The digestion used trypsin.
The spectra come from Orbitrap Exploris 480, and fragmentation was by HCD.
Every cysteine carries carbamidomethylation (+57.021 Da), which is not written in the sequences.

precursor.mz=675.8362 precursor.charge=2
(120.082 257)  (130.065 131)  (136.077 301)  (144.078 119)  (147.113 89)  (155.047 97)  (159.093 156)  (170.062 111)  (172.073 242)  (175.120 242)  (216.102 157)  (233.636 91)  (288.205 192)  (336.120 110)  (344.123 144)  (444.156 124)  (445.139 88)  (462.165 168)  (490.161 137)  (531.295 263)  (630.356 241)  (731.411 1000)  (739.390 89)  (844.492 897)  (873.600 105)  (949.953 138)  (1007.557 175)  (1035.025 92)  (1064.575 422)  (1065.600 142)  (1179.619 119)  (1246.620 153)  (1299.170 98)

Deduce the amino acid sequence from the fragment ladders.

The precursor at m/z 675.8362, charge 2+, has a neutral mass of 1349.658 Da.

y series, read from the C-terminus, starting from water plus a proton (19.018):
y1 175.120: +156.102 = R
y2 288.205: +113.085 = L/I
y4 531.295: +243.090 = a gap consistent with D + Q, or E + N, or G + W
y5 630.356: +99.061 = V
y6 731.411: +101.055 = T
y7 844.492: +113.081 = L/I
y8 1007.557: +163.065 = Y
y9 1064.575: +57.018 = G
y10 1179.619: +115.044 = D
Delta mass, final y ion to intact peptide (MH+): 171.05 = a gap consistent with G + N

The b ions, taken from the N-terminus, build up from a proton (1.007):
b2 172.073: +171.066 = a gap consistent with G + N
b4 344.123: +172.050 = a gap consistent with D + G

Combined: [171.066]DGYLTV[243.090]LR. These steps give only the mass of each gap. I and L are not distinguished.

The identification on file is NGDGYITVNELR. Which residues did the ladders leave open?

- NG: calculated 171.064, observed 171.066
- NE: calculated 243.086, observed 243.090
Calculated mass 1349.658 Da; observed 1349.658 Da.

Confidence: secure
Labelled peaks:
136.08 → Imm-Y
144.08 → a2
155.05 → b2-NH3
172.07 → b2
175.12 → y1
288.21 → y2
336.12 → internal DGY
344.12 → b4
490.16 → b5-NH3
531.30 → y4
630.36 → y5
731.41 → y6
844.49 → y7
1007.56 → y8
1064.58 → y9
1179.62 → y10